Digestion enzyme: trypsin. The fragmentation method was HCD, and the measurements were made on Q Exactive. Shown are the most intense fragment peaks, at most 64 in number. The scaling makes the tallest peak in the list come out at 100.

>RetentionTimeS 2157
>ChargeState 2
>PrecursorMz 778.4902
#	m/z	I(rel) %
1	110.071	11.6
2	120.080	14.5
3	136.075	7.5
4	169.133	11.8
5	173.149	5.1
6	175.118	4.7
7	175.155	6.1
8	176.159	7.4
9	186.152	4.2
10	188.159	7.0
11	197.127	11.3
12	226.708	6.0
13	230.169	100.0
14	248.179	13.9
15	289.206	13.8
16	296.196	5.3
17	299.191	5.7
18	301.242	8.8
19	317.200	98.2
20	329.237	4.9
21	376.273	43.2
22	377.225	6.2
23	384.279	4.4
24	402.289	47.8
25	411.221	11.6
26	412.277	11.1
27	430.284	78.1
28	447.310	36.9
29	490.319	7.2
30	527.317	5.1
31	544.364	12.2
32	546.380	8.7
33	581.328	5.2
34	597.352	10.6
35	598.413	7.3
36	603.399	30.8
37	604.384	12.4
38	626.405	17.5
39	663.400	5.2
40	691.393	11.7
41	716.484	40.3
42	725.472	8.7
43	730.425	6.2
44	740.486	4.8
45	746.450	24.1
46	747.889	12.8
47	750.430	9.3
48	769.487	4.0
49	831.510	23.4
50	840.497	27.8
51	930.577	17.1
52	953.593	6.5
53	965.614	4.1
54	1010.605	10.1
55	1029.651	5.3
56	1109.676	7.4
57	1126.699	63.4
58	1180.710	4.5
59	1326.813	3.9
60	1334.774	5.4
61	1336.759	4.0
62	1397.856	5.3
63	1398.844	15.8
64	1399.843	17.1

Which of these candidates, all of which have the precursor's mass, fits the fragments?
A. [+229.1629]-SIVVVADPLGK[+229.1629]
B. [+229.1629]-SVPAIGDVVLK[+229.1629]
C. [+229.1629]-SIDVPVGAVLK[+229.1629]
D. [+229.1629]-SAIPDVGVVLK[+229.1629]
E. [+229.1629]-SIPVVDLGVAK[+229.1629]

Option E: [+229.1629]-SIPVVDLGVAK[+229.1629]. A count of matched b and y ions gives 7 for A, 4 for B, 7 for C, 3 for D and 17 for E.

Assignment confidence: 99%
Identified fragments:
169.133  internal-PV-CO
197.127  internal-PV
230.169  cleaved tag
289.206  a1
296.196  internal-PVV
317.200  b1
376.273  y1
402.289  a2
411.221  internal-PVVD
412.277  b2-H2O
430.284  b2
447.310  y2
546.380  y3
581.328  internal-PVVDLG
598.413  a4
603.399  y4
626.405  b4
716.484  y5
725.472  b5
769.487  prec-H2O 2+
831.510  y6
840.497  b6
930.577  y7
1010.605  b8
1029.651  y8
1109.676  b9
1126.699  y9
1180.710  b10